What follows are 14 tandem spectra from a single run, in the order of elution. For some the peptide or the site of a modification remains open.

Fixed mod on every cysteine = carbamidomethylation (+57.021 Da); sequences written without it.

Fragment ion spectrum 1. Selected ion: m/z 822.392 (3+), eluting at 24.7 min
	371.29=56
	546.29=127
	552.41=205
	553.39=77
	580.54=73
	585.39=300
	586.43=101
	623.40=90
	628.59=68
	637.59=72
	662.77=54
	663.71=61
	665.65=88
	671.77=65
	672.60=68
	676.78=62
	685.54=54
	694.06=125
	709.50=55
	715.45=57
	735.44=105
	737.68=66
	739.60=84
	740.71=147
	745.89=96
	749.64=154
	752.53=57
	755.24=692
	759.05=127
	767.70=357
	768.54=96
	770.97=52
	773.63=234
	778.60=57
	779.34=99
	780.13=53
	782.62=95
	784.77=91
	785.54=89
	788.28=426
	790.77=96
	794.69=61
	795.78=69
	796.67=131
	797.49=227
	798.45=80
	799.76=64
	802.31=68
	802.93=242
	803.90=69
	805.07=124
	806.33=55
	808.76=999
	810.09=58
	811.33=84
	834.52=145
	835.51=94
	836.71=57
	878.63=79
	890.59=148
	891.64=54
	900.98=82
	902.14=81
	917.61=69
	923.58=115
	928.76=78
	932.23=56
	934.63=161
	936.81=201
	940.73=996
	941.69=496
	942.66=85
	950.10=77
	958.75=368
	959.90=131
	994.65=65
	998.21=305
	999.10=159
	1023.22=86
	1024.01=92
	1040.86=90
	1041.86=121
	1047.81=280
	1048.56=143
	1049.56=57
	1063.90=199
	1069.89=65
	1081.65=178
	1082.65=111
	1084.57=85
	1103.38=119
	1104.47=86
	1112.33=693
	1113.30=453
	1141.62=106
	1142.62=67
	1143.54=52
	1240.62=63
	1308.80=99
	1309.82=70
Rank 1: LKEVDPDAKVEVGCQSYCGPGR as its M+1 isotope
How sure: 98%
PTMs: only the fixed ones
Matched peaks: 940.73 -> y17^2, 1112.33 -> y20^2, 998.21 -> y18^2, 585.39 -> b5, 1047.81 -> y19^2, 797.49 -> b7, 834.52 -> y15^2, 546.29 -> y5, 1141.62 -> y10, 586.43 -> b5 13C, 779.34 -> y7-17 or b7-18, 1084.57 -> y9, 798.45 -> b7 13C, 878.63 -> b16^2, 1142.62 -> y10 13C, 1240.62 -> y11, 371.29 -> b3, 709.50 -> y6, 685.54 -> y12^2, 770.97 -> b14^2

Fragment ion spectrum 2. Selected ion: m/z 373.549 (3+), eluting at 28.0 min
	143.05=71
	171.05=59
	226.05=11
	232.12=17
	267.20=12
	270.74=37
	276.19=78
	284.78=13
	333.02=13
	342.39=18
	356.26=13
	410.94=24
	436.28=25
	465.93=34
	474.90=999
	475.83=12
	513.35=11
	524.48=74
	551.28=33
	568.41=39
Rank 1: AVKVGIN(deam)GFGR
How sure: 99%
PTMs: deamidation on N7
Matched peaks: 474.90 -> y9^2, 524.48 -> y10^2, 143.05 -> a2, 171.05 -> b2, 568.41 -> b6, 551.28 -> y5, 436.28 -> y4, 410.94 -> y8^2

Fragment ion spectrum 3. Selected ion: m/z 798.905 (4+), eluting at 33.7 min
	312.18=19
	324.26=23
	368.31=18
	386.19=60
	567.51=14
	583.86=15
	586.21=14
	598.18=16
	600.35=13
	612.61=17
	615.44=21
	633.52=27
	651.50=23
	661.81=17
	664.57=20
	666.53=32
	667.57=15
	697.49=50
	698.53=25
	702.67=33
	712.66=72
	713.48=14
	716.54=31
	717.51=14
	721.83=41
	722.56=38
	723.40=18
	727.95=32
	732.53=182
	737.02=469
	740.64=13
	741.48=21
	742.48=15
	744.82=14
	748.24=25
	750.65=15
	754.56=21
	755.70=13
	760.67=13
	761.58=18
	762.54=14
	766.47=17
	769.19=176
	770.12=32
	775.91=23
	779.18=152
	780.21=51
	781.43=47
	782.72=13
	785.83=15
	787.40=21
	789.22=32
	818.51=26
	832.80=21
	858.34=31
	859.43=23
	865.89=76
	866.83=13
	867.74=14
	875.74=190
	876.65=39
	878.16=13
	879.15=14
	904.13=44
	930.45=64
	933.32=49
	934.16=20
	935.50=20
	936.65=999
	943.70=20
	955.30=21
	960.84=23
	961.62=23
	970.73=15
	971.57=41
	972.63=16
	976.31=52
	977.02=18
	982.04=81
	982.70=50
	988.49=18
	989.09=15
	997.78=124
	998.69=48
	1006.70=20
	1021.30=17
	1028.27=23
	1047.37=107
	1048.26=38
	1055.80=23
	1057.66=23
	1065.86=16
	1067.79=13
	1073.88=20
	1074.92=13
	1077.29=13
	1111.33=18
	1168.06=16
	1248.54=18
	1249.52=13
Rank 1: TFHPDMEIKVEDN(deam)VLTVARPSDQKEHR
How sure: 55%
Alternative assignments: TFHPDMEIKVEDNVLTVARPSDQKEHR as its M+1 isotope (30%)
The 1 Da shift has two readings: isotope or deamidation.
Matched peaks for the leading candidate: 875.74 -> b23^3, 769.19 -> y13^2, 779.18 -> y20^3 or b13^2, 997.78 -> y17^2, 1047.37 -> y18^2, 386.19 -> b3, 697.49 -> y5, 971.57 -> b8, 858.34 -> b7, 818.51 -> y14^2, 698.53 -> y5 13C, 972.63 -> b8 13C

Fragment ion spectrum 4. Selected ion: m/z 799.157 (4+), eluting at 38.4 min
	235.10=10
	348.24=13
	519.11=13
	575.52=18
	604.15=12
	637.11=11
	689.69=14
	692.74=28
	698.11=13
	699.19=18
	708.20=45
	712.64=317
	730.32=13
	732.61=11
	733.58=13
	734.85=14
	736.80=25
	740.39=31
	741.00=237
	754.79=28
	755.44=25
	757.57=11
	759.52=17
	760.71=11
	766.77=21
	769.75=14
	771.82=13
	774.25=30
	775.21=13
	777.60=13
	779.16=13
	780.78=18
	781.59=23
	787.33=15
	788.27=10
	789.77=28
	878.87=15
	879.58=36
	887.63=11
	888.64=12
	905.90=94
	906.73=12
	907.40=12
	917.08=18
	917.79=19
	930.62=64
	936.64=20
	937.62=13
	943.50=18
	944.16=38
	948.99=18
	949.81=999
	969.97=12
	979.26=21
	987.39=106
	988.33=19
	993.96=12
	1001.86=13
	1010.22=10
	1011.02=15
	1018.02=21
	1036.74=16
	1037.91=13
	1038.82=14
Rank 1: YALPNSEVMIHQPLGGAQGQATEIEIAAKR as its M+1 isotope
How sure: 30%
Alternative assignments: YALPNSEVMIHQPLGGAQ(deam)GQATEIEIAAKR (15%); YALPNSEVMIHQPLGGAQGQ(deam)ATEIEIAAKR (15%); YALPNSEVMIHQ(deam)PLGGAQGQATEIEIAAKR (15%); anything else (25%)
Matched peaks for the leading candidate: 741.00 -> b13^2, 987.39 -> b9-18, 905.90 -> y18^2, 708.20 -> y13^2, 988.33 -> b9-18 13C

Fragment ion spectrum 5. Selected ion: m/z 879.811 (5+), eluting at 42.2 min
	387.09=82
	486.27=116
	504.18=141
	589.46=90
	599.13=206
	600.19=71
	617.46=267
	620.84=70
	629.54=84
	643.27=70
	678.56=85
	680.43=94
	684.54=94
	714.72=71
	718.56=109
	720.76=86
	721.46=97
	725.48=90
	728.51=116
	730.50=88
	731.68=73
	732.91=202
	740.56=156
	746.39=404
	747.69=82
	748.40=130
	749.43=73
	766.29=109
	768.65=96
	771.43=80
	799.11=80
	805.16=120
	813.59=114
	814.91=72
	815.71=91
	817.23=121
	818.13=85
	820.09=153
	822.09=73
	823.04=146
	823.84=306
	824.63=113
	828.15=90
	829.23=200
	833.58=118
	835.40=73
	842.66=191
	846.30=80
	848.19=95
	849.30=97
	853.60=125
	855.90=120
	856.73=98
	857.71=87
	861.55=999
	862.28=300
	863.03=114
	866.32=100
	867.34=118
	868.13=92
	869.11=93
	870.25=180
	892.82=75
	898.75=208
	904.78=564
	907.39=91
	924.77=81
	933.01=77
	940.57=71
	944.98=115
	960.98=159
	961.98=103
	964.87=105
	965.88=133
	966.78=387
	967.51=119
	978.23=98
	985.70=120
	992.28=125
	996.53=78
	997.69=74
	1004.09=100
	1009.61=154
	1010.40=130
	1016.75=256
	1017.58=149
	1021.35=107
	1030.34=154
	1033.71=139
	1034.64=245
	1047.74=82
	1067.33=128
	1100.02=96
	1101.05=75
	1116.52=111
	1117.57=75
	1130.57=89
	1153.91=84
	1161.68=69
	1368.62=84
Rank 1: FLSTSTKTSNETAEWEDGN(deam)TYPVIKVEVSSDTHPFYTGR
How sure: 35%
Alternative assignments: FLSTSTKTSN(deam)ETAEWEDGNTYPVIKVEVSSDTHPFYTGR (30%); FLSTSTKTSNETAEWEDGNTYPVIKVEVSSDTHPFYTGR as its M+1 isotope (20%)
The 1 Da shift has two readings: isotope or deamidation.
Matched peaks for the leading candidate: 904.78 -> y24^3, 966.78 -> y25^3, 823.84 -> y22^3, 842.66 -> b15^2, 748.40 -> b7-17 or y13^2, 866.32 -> b8, 1368.62 -> b13, 643.27 -> y5

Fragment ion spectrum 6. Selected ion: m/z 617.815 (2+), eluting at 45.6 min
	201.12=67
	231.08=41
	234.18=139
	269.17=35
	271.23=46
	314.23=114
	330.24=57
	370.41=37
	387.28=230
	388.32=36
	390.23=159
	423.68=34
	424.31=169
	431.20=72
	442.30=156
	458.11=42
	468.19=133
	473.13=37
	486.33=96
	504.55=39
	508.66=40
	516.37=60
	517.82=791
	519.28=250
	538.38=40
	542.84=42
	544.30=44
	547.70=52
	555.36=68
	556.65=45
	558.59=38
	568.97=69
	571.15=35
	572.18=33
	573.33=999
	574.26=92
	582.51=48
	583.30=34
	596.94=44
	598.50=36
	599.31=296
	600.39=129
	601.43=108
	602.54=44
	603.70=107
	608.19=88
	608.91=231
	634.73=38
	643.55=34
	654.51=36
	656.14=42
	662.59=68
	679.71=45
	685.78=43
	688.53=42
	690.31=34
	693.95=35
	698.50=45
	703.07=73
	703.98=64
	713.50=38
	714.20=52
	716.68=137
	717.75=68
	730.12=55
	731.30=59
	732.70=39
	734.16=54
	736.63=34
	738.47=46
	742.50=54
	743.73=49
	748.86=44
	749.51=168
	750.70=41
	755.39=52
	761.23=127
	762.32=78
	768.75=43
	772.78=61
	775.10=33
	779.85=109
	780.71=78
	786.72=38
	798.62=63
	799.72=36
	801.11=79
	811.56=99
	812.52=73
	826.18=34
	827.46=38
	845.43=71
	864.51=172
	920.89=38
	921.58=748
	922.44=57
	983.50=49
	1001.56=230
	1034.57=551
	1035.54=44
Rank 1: SLLGN(deam)MVEGVSK
How sure: 99%
PTMs: deamidation on N5
Matched peaks: 517.82 -> y10^2, 921.58 -> y9, 1034.57 -> y10, 599.31 -> b6-18, 519.28 -> y5, 608.91 -> precursor-18^2, 1001.56 -> b10, 864.51 -> y8, 749.51 -> y7, 390.23 -> y4, 234.18 -> y2, 468.19 -> b5-18, 314.23 -> b3, 486.33 -> b5, 845.43 -> b8, 201.12 -> b2, 922.44 -> y9 13C, 983.50 -> b10-18, 698.50 -> b7-18, 1035.54 -> y10 13C, 750.70 -> y7 13C, 827.46 -> b8-18

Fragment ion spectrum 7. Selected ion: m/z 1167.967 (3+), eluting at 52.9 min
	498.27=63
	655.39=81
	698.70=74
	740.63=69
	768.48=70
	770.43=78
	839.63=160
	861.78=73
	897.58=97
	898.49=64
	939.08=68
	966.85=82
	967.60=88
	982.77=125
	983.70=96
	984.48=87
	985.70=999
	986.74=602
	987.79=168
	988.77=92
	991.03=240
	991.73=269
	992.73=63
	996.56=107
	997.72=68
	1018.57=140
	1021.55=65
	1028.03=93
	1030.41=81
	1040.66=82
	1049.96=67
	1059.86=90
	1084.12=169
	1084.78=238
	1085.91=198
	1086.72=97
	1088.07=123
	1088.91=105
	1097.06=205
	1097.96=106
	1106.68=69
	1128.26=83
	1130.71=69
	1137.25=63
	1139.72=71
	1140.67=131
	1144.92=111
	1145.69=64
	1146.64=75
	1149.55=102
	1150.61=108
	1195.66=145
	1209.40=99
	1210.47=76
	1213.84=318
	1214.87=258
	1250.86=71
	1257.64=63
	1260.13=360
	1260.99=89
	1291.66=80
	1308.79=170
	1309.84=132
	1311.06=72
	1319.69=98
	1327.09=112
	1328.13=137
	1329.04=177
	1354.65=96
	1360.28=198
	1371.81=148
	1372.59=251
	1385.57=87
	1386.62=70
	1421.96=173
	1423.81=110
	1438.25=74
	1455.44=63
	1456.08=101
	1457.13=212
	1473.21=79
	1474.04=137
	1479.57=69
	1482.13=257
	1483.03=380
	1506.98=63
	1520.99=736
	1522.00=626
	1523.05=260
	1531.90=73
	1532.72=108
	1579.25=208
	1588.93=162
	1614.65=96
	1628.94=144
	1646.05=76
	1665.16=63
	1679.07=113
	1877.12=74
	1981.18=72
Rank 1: LVLN(deam)VGYSHPVEIVPEEGIEIEVPSQTKVVVK
How sure: 55%
Alternative assignments: LVLNVGYSHPVEIVPEEGIEIEVPSQTKVVVK as its M+1 isotope (10%); anything else (35%)
Matched peaks for the leading candidate: 985.70 -> y9, 1520.99 -> b28-18^2, 986.74 -> y9 13C, 1260.13 -> y23^2, 1213.84 -> y11, 1214.87 -> y11 13C, 1482.13 -> y27^2, 991.03 -> y18^2, 1084.78 -> y10, 1085.91 -> y10 13C, 1308.79 -> y12-18, 1588.93 -> y29^2, 1371.81 -> y25^2, 1628.94 -> b30^2, 1328.13 -> y24^2, 1327.09 -> y12, 1456.08 -> y13, 1059.86 -> y29^3, 1040.66 -> y19^2, 1877.12 -> b17, 1981.18 -> y18, 1130.71 -> y31^3, 939.08 -> b17^2, 1021.55 -> y28^3

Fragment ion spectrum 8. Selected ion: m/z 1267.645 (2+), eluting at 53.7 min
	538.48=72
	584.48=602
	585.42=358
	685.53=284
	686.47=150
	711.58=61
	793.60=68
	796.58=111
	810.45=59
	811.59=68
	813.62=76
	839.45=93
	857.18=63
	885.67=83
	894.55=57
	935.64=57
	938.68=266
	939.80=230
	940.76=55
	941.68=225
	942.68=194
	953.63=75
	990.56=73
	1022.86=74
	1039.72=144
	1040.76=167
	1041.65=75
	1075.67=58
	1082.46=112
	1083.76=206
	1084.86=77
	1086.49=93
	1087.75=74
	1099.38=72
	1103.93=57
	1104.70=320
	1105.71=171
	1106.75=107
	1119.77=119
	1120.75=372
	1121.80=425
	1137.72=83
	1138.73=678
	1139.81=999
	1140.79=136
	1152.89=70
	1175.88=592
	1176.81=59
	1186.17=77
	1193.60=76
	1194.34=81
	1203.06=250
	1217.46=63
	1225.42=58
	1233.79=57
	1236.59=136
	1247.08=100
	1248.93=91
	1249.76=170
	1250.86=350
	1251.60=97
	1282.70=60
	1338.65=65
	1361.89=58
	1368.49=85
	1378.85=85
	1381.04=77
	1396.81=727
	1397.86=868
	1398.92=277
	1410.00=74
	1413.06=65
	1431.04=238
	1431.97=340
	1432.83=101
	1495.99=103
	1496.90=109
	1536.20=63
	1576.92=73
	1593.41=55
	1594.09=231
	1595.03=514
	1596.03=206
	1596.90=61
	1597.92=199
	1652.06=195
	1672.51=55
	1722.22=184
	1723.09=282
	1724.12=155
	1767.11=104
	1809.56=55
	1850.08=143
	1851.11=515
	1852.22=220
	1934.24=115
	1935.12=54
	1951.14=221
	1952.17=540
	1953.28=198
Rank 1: ANPSLLDKVTVEYYGAQTPLNQL
How sure: 99%
PTMs: none
Matched peaks: 1396.81 -> y12, 1138.73 -> b11, 584.48 -> y5, 1120.75 -> b11-18, 1104.70 -> y10, 685.53 -> y6, 938.68 -> b9, 1594.09 -> b14, 941.68 -> y9, 1951.14 -> b18, 1105.71 -> y10 13C, 1249.76 -> b12-18 or y11-18, 686.47 -> y6 13C, 1039.72 -> b10, 1850.08 -> b17, 796.58 -> y7-17, 1496.90 -> y13 13C, 1495.99 -> y13, 839.45 -> b8, 1378.85 -> y12-18, 813.62 -> y7, 1087.75 -> y10-17, 1576.92 -> b14-17, 811.59 -> a8, 711.58 -> b7

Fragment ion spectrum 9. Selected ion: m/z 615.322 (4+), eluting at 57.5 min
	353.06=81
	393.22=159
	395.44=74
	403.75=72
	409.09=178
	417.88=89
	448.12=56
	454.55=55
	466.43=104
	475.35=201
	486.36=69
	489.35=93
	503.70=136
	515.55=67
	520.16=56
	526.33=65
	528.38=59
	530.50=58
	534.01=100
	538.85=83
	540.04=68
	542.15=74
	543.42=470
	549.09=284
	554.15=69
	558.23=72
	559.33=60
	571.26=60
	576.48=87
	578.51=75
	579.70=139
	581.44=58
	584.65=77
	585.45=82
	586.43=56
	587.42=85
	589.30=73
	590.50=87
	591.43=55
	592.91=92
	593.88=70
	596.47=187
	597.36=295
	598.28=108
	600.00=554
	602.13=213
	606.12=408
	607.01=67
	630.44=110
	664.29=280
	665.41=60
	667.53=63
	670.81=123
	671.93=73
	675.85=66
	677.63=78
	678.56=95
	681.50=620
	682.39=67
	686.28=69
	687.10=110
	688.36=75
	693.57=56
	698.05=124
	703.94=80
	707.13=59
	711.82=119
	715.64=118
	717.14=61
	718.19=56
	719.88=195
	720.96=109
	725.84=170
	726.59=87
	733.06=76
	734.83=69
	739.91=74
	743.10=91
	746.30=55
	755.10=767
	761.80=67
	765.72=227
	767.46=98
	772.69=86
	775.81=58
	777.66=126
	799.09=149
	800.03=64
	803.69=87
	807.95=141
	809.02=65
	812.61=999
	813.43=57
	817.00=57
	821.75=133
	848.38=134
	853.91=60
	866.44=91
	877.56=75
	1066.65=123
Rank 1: QHVLENLDFYLGQLAENVAKR as its M+1 isotope
How sure: 85%
Alternative assignments: QHVLEN(deam)LDFYLGQLAENVAKR (5%)
The 1 Da shift has two readings: isotope or deamidation.
PTMs: none
Matched peaks for the leading candidate: 812.61 -> y14^2, 755.10 -> y13^2, 681.50 -> y12^2, 600.00 -> y11^2, 543.42 -> y10^2, 475.35 -> b8^2, 715.64 -> b12^2, 687.10 -> b11^2, 630.44 -> b10^2, 417.88 -> b7^2, 587.42 -> y5

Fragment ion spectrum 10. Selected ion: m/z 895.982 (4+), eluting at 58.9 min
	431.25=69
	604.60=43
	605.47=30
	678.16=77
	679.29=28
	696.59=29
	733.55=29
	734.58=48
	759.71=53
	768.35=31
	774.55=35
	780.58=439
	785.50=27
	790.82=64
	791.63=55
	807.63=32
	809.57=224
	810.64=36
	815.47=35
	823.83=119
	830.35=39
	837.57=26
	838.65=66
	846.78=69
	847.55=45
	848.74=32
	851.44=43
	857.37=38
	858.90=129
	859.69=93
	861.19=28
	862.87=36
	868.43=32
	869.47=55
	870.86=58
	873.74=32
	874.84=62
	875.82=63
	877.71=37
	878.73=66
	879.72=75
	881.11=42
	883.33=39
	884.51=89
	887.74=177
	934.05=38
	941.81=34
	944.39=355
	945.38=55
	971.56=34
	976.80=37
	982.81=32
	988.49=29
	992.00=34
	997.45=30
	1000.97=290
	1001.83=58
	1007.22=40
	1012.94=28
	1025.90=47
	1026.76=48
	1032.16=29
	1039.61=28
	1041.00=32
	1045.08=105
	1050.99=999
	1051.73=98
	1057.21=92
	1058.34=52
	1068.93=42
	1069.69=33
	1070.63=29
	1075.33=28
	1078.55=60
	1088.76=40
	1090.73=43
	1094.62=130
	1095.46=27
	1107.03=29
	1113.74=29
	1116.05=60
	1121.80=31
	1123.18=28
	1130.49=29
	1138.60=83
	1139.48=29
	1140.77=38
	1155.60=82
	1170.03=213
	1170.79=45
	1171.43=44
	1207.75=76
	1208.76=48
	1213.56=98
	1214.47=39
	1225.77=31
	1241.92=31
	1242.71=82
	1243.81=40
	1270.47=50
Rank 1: GNQMPDDVNALSPQIIIGAQ(deam)YIQTAGVALGLKKR
How sure: 30%
Alternative assignments: GNQMPDDVNALSPQIIIGAQYIQTAGVALGLKKR as its M+1 isotope (30%); GNQMPDDVNALSPQIIIGAQYIQ(deam)TAGVALGLKKR (15%); GNQMPDDVNALSPQIIIGAQYIQ(deam)TAGVALGIKKR (15%); anything else (10%)
Matched peaks for the leading candidate: 1050.99 -> y30^3, 780.58 -> y22^3, 944.39 -> y18^2, 1000.97 -> y19^2, 809.57 -> y23^3, 1213.56 -> y23^2, 884.51 -> y8, 1138.60 -> b11-17, 1155.60 -> b11, 1242.71 -> b12, 1243.81 -> b12 13C, 857.37 -> b8, 971.56 -> b9, 1241.92 -> y12, 1139.48 -> b11-17 13C, 1113.74 -> y11

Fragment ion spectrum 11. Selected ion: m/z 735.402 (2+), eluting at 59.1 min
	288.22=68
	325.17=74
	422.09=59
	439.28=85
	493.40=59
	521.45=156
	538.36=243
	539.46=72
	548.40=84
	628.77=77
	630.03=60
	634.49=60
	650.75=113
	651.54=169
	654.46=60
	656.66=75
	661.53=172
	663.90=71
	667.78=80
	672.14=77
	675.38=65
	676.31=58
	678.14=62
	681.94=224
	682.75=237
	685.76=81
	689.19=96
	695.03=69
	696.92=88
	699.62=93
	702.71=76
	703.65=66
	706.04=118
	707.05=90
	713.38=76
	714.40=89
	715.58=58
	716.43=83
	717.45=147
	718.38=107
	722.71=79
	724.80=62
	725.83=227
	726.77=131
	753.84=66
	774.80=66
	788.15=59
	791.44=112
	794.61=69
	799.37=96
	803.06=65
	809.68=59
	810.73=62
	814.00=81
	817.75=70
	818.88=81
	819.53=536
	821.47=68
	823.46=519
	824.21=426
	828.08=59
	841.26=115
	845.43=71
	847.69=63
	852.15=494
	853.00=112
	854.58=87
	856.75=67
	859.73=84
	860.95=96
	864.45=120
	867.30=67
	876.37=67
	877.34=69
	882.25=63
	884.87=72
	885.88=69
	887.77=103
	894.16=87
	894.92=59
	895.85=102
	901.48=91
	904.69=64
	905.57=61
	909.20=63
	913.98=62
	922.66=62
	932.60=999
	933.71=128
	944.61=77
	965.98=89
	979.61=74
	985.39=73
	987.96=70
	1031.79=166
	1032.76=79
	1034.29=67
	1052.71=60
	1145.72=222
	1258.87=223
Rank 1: PNLNVISALMEIR
How sure: 99%
PTMs: none
Matched peaks: 932.60 -> y8, 819.53 -> y7, 538.36 -> b5, 1258.87 -> y11, 1145.72 -> y10, 661.53 -> y5, 651.54 -> b6, 1031.79 -> y9, 521.45 -> b5-17, 933.71 -> y8 13C, 439.28 -> b4, 548.40 -> y4, 1032.76 -> y9 13C, 539.46 -> b5 13C, 288.22 -> y2, 904.69 -> b9-18, 922.66 -> b9, 634.49 -> b6-17, 809.68 -> b8

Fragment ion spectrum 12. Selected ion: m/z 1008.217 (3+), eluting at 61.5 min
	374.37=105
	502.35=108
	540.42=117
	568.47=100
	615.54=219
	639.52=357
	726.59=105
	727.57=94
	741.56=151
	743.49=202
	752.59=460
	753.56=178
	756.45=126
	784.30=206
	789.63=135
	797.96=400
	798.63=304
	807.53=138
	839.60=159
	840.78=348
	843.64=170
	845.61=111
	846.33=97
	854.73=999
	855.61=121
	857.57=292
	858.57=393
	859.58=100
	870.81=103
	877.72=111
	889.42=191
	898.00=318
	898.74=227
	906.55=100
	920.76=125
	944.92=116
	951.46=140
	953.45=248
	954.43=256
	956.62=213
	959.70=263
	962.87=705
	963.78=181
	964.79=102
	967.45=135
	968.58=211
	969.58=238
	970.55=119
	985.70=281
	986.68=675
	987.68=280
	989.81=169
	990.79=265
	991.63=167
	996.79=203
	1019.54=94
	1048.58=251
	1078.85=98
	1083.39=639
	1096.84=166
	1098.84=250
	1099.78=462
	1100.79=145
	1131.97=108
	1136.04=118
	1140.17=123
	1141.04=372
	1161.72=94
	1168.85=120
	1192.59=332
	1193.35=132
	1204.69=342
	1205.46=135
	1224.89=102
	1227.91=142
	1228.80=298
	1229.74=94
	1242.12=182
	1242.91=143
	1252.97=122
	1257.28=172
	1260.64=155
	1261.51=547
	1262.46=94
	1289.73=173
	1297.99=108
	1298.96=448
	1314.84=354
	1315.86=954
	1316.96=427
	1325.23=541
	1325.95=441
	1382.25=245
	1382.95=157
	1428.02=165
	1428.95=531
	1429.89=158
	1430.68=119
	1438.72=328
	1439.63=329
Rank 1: LAGGKLVLSKEGAEQIISEIQN(deam)QLQNLK
How sure: 45%
Alternative assignments: LAGGKLVLSKEGAEQIISEIQNQ(deam)LQNLK (25%); LAGGKLVLSKEGAEQIISEIQ(deam)NQLQNLK (20%)
Localization is not certain.
Matched peaks for the leading candidate: 854.73 -> b17^2, 1315.86 -> y11, 962.87 -> b19^2, 986.68 -> y8, 1083.39 -> b21^2, 1261.51 -> b24^2, 1325.23 -> b25^2, 1428.95 -> y12, 1099.78 -> y9, 752.59 -> b8, 1298.96 -> y23^2, 1316.96 -> y11 13C, 797.96 -> b16^2, 858.57 -> y7, 1141.04 -> b22^2, 639.52 -> b7, 1204.69 -> b23^2, 1192.59 -> y21^2, 1438.72 -> b27^2, 898.00 -> b18^2, 1228.80 -> y10, 987.68 -> y8 13C, 615.54 -> y5, 743.49 -> y6, 753.56 -> b8 13C, 1096.84 -> b11, 839.60 -> b9, 1429.89 -> y12 13C, 741.56 -> b15^2, 1100.79 -> y9 13C, 540.42 -> b6, 502.35 -> y4, 726.59 -> y6-17, 374.37 -> y3, 1224.89 -> b13, 859.58 -> y7 13C, 1078.85 -> b11-18, 1229.74 -> y10 13C

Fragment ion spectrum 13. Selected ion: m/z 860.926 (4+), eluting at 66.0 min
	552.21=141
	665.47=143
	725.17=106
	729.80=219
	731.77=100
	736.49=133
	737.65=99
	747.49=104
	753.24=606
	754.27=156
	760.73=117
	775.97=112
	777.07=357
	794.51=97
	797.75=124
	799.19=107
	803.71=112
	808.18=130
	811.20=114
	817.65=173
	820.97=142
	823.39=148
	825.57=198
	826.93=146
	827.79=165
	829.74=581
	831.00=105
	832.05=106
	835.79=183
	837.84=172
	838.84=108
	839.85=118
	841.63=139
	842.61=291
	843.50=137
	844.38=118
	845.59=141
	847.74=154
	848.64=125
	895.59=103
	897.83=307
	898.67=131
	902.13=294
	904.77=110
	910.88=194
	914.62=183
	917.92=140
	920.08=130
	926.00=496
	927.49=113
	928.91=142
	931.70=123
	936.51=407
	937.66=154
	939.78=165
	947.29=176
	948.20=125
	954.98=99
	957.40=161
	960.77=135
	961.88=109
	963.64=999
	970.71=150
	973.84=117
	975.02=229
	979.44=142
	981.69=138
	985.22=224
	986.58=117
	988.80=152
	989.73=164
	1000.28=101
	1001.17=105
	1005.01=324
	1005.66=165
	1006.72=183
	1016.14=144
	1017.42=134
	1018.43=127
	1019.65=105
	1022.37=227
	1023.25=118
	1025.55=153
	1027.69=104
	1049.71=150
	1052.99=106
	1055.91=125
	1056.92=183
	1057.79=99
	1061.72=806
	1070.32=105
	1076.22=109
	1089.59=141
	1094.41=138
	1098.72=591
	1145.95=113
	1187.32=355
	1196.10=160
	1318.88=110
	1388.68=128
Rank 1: NIYVMSKEERMENGIVDLPATLAEALEEFK as its M+1 isotope
How sure: 45%
Alternative assignments: NIYVMSKEERMEN(deam)GIVDLPATLAEALEEFK (40%); N(deam)IYVMSKEERMENGIVDLPATLAEALEEFK (10%)
The 1 Da shift has two readings: isotope or deamidation.
Matched peaks for the leading candidate: 963.64 -> b26^3, 1061.72 -> b18^2, 1098.72 -> b29^3, 926.00 -> b25^3, 936.51 -> y8, 1187.32 -> b21-18^2, 1005.01 -> b17^2, 897.83 -> b15^2, 1196.10 -> b21^2, 937.66 -> y8 13C, 1049.71 -> y9 or b28^3, 823.39 -> y15^2, 665.47 -> y5, 552.21 -> y4, 841.63 -> b14^2, 1094.41 -> b9, 736.49 -> y6, 1318.88 -> y12

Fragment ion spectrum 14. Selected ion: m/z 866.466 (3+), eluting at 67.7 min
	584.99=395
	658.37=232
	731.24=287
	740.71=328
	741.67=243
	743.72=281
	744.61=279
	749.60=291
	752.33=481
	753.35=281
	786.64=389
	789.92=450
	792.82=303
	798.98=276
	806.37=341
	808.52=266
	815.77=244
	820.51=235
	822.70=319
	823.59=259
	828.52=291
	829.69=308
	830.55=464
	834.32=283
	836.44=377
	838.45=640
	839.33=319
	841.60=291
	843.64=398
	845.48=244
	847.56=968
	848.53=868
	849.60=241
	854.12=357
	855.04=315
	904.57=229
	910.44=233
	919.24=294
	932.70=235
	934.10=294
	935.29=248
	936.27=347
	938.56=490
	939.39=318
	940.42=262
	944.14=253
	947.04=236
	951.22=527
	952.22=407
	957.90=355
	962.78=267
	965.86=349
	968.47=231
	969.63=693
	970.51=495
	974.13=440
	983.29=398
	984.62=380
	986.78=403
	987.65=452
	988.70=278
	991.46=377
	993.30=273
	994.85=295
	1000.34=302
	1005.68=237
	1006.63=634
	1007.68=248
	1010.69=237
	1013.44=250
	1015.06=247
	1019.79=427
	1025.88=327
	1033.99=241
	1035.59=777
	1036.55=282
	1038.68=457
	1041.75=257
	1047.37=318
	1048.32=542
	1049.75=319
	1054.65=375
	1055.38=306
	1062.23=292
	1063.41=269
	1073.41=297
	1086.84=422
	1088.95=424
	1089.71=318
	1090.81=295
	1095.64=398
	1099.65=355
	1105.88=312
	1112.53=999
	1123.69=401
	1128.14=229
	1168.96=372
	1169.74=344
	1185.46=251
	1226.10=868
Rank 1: no confident match

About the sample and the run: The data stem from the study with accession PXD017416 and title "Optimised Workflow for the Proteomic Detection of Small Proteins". Sample: Bacillus subtilis subsp. subtilis str. 168. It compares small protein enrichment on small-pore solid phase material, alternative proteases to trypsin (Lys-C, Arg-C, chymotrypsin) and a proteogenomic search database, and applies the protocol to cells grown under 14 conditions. Sample details: strain: 168 trp+; material: cells (intracellular proteins); extract: Arg-C digest; method: LTQ Orbitrap Elite, CID. The enzyme used for digestion was trypsin. MS/MS fragmentation: CID. Fragment masses are of low resolution, good to about 0.5 m/z.